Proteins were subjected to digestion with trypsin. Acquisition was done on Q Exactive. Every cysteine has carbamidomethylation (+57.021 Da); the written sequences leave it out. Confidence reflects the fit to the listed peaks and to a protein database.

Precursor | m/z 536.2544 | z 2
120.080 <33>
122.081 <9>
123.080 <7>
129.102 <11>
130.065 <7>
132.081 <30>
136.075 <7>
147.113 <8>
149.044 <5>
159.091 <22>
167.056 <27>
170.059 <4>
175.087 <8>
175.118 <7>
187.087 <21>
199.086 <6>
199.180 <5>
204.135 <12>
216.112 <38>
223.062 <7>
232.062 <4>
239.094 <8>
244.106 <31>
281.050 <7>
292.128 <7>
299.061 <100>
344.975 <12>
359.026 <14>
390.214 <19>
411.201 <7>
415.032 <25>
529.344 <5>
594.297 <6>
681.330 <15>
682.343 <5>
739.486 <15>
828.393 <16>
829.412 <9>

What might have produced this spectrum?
{"GWFSGFWGK": "confident, 99%"}

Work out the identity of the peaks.
a2: 216.112
imm. F: 120.080
b2: 244.106
imm. W: 159.091
y3: 390.214
y7: 828.393
y6: 681.330
y2: 204.135
y1-18: 129.102
y1: 147.113
int FSG: 292.128
y5: 594.297

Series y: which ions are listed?
y1, y2, y3, y5, y6 and y7.

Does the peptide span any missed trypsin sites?
No, none.